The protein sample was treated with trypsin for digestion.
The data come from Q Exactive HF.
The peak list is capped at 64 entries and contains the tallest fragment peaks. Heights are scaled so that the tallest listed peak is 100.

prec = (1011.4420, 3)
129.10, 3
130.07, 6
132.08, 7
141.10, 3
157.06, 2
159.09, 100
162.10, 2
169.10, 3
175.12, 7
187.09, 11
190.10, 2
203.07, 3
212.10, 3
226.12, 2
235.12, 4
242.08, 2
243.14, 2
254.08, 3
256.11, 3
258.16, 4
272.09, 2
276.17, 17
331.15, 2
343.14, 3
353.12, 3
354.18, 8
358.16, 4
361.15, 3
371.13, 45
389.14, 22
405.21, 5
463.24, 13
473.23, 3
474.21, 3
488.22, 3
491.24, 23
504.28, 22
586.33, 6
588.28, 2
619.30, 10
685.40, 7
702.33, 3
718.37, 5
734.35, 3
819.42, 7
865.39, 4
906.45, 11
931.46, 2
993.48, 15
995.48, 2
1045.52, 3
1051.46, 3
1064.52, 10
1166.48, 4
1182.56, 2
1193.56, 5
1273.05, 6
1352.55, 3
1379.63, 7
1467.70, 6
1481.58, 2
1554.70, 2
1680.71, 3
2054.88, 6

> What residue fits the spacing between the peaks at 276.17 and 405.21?
The step is 129.04; glutamate (E) has residue mass 129.04 and matches it.

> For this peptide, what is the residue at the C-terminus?
Arginine (R)

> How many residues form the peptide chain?
28 residues in total.

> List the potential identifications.
#1 DSWVPAGQHPNYGEDGEEASSTVDVETR	0.99

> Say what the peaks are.
y1 175.12
y2 276.17
y3 405.21
y4 504.28
y5 619.30
y6 718.37
y7 819.42
y8 906.45
y9 993.48
y10 1064.52
y11 1193.56
y13 1379.63
y16 1680.71
y19 2054.88
y24^2 1273.05
b2 203.07
b3 389.14
b4 488.22
y11-H2O^2 588.28
b3-H2O 371.13
a3 361.15
int(PA-CO) 141.10
int(PA) 169.10
int(PN) 212.10
int(PAG) 226.12
int(HP) 235.12
int(PAGQ) 354.18
int(PAGQH) 491.24
imm W 159.09

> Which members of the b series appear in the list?
b2, b3 and b4.

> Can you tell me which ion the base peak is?
Ion: imm W. m/z: 159.09. Corresponds to the immonium ion of tryptophan.

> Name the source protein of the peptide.
Sphingolipid long chain base-responsive protein PIL1 (ALT_0710, A0AAN4T750, Aspergillus lentulus), residues 306 to 333.